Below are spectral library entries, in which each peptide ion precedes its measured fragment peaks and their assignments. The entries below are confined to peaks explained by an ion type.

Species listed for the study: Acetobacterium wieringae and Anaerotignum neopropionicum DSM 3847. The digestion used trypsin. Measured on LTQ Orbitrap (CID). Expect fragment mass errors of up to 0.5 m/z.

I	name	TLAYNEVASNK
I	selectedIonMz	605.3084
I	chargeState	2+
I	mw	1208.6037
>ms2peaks
1. 187.02	170 = a2
2. 215.01	156 = b2
3. 261.19	28 = y2
4. 286.27	61 = b3
5. 348.20	138 = y3
6. 419.36	150 = y4
7. 449.36	33 = b4
8. 498.33	102 = y9++
9. 518.34	98 = y5
10. 545.27	38 = b5-H2O
11. 596.47	170 = precursor-H2O++
12. 647.28	92 = y6
13. 664.42	32 = a6
14. 675.42	21 = b6-NH3
15. 692.38	121 = b6
16. 761.47	223 = y7
17. 774.27	47 = b7-NH3
18. 791.23	38 = b7
19. 844.37	68 = b8-H2O
20. 845.24	35 = b8-H2O iso1
21. 862.33	51 = b8
22. 924.50	372 = y8
23. 931.53	52 = b9-H2O
24. 949.44	113 = b9
25. 995.46	999 = y9
26. 1063.35	20 = b10
END
Confidence in the match: 0.99

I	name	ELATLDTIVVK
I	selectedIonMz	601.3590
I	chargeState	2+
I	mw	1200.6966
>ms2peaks
1. 225.00	112 = b2-H2O
2. 246.25	64 = y2
3. 345.28	75 = y3
4. 397.20	194 = b4-H2O
5. 444.83	52 = y8++
6. 510.29	159 = b5-H2O
7. 559.31	139 = y5
8. 592.40	321 = precursor-H2O++
9. 674.45	999 = y6
10. 726.27	90 = b7-H2O
11. 787.47	740 = y7
12. 888.55	351 = y8
13. 959.44	372 = y9
END
Confidence in the match: 0.99

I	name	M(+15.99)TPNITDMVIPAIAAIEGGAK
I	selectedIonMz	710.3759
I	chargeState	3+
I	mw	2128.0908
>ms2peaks
1. 461.25	354 = y5
2. 499.45	703 = y11++
3. 566.65	449 = b10++
4. 574.23	397 = y6
5. 645.28	411 = y7
6. 650.62	145 = b12++
7. 743.12	397 = b14++
8. 829.34	174 = y9
9. 834.72	308 = b16++
10. 991.40	290 = y20++ or a9
11. 997.41	999 = y11
12. 998.43	302 = y11 iso1
13. 1019.49	379 = b9
14. 1132.37	968 = b10
15. 1133.39	222 = b10 iso1
END
Confidence in the match: 0.95

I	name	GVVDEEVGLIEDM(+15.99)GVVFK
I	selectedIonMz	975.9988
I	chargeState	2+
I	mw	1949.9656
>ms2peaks
1. 294.13	109 = y2
2. 611.10	64 = b6-H2O
3. 696.47	179 = y6
4. 728.40	144 = b7
5. 767.15	71 = b8-H2O
6. 785.31	97 = b8
7. 880.42	180 = b9-H2O
8. 898.33	549 = b9
9. 938.22	64 = y17-H2O++
10. 940.23	999 = y8
11. 1011.26	482 = b10
12. 1053.40	958 = y9
13. 1054.51	98 = y9 iso1
14. 1140.37	190 = b11
15. 1141.47	150 = b11 iso1
16. 1166.62	259 = y10
17. 1167.55	101 = y10 iso1
18. 1223.54	887 = y11
19. 1224.50	254 = y11 iso1
20. 1255.36	165 = b12
21. 1304.46	79 = y12-H2O
22. 1322.51	152 = y12
23. 1323.49	71 = y12 iso1
24. 1459.56	137 = b14
25. 1460.64	131 = b14 iso1
26. 1540.50	77 = b15-H2O
27. 1558.77	569 = b15
28. 1657.50	718 = b16
29. 1658.57	236 = b16 iso1
END
Confidence in the match: 0.90

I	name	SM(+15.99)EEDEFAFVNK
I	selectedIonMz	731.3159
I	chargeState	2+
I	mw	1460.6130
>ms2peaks
1. 235.06	106 = b2
2. 261.07	397 = y2
3. 360.23	565 = y3
4. 507.37	790 = y4
5. 578.29	494 = y5
6. 605.34	75 = y10-H2O++
7. 608.07	177 = b5
8. 687.85	95 = y11++
9. 718.99	68 = b6-H2O
10. 722.20	169 = precursor-H2O++
11. 854.51	249 = y7
12. 866.12	134 = b7-H2O
13. 884.38	172 = b7
14. 937.43	280 = b8-H2O
15. 955.26	499 = b8
16. 969.34	493 = y8
17. 1084.21	262 = b9-H2O
18. 1098.25	328 = y9
19. 1102.22	779 = b9
20. 1201.27	826 = b10
21. 1227.53	999 = y10
22. 1315.40	171 = b11
END
Confidence in the match: 0.99

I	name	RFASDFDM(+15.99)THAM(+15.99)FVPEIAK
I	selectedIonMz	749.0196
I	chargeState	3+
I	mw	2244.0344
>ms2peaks
1. 577.35	358 = b5
2. 704.02	277 = y12++
3. 722.17	781 = b12++
4. 795.55	318 = b13++
5. 835.16	216 = y14++
6. 839.39	425 = b7
7. 840.54	127 = b7 iso1
8. 845.12	999 = b14++
END
Confidence in the match: 0.99